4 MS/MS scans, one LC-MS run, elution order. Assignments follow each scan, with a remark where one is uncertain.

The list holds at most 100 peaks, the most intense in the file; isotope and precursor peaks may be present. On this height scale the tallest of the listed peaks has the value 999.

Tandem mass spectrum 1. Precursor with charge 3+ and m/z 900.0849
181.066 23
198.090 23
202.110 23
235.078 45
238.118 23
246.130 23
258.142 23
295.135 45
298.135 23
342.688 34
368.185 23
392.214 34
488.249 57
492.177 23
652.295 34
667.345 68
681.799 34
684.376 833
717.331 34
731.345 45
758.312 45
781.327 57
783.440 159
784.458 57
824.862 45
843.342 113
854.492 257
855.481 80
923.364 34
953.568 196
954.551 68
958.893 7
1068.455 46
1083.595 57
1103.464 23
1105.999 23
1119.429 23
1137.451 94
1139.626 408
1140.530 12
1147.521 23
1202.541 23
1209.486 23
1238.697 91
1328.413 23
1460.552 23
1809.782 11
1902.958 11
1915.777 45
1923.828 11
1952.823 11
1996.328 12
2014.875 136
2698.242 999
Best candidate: SM[Oxidation]GGQQHTPQS[Phospho]PQVGEVAVPVGQQR
Match confidence: highly likely
Molecular formula: C108H177N36O41PS | Matched intensity: 77% | Bonds covered: 10 of 24 | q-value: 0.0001
Ions assigned:
235.08	b2
342.69	y6++
488.25	y4
667.35	y6-NH3
681.80	b13-H3PO4++
684.38	y6
731.35	b14-H3PO4++
783.44	y7
843.34	b8
854.49	y8
923.36	b9-NH3
953.57	y9
1068.46	b10
1106.00	b21++
1139.63	y11
1238.70	y12
1460.55	b13
1915.78	b18
2014.88	b19
2698.24	p

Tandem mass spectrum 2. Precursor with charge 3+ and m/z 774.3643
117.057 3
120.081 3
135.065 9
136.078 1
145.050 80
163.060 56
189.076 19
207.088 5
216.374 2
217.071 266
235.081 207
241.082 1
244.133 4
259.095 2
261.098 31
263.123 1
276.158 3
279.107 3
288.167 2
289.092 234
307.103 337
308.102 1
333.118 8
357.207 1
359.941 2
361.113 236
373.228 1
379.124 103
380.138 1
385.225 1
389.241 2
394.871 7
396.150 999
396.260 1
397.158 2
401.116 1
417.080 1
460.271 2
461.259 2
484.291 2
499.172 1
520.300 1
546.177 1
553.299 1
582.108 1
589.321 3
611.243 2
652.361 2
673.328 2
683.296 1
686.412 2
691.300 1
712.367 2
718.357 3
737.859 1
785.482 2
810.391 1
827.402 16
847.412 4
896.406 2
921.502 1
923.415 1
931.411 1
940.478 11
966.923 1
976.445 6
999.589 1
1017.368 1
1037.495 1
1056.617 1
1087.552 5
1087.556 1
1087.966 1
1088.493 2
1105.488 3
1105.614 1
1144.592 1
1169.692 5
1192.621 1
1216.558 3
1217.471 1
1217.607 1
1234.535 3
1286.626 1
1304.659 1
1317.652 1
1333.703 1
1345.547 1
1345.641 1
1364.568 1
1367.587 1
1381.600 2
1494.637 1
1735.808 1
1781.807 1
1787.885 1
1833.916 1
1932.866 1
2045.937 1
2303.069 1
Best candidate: DRLVNNDLFEEEEEEALEK
Match confidence: about even
Ions assigned:
120.08	imm. F
276.16	y2
385.23	b3
389.24	y3
460.27	y4
484.29	b4
589.32	y5
673.33	b11++
691.30	y11++
712.37	b6
718.36	y6
737.86	b12++
827.40	b7
847.41	y7
931.41	b15++
940.48	b8
966.92	b16++
976.45	y8
1087.55	b9
1105.49	y9
1234.54	y10
1345.64	b11
1364.57	y11-NH3
1381.60	y11
1932.87	b16
2045.94	b17

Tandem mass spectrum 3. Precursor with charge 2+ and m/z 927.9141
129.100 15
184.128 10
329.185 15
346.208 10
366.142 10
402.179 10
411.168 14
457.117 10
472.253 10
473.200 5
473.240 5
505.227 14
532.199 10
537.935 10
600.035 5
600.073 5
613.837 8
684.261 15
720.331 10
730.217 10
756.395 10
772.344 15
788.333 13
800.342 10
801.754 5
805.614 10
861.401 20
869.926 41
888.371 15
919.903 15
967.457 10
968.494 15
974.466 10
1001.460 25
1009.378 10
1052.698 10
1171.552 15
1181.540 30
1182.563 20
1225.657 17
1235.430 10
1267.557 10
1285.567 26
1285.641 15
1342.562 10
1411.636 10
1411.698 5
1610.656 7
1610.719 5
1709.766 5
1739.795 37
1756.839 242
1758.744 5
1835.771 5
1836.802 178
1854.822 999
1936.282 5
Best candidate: ESAEDREALGLNGS[Phospho]QAK
Match confidence: highly likely
Molecular formula: C71H120N23O33P | Matched intensity: 56% | Bonds covered: 5 of 16 | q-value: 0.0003
Ions assigned:
329.19	y3-NH3
346.21	y3
472.25	y5-H3PO4
532.20	b5
684.26	y6
756.40	y8-H3PO4
888.37	b8
967.46	y9
1001.46	b9
1171.55	b11
1225.66	y12-H3PO4
1411.64	b14-H3PO4
1610.72	b16-H3PO4
1854.82	p

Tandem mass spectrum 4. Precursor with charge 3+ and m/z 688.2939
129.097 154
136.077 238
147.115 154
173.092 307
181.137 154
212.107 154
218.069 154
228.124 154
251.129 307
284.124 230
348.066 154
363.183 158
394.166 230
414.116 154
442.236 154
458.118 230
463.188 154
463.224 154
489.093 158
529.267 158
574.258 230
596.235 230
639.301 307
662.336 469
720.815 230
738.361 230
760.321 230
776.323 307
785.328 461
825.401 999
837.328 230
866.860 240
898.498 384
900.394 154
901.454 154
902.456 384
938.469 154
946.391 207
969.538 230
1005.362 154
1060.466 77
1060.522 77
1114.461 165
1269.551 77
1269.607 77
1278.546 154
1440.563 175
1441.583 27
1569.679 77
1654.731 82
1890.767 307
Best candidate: TAGTYEYYC[Carbamidomethyl]EPHQGAGMK
Match confidence: highly likely
Molecular formula: C89H127N23O30S2 | Matched intensity: 35% | Bonds covered: 7 of 17 | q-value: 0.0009
Ions assigned:
136.08	imm. Y
147.12	y1
173.09	b2
212.11	b3-H2O
574.26	y6-NH3
720.82	y12++
776.32	y13-H2O++
785.33	y13++
825.40	y8
866.86	y14++
1114.46	y10
1569.68	y13
1890.77	y16

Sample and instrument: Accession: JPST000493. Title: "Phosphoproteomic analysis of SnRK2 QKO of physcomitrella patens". The sample: organism: Physcomitrella patens. Proteins were subjected to digestion with trypsin. Mass spectrometer: TripleTOF 5600.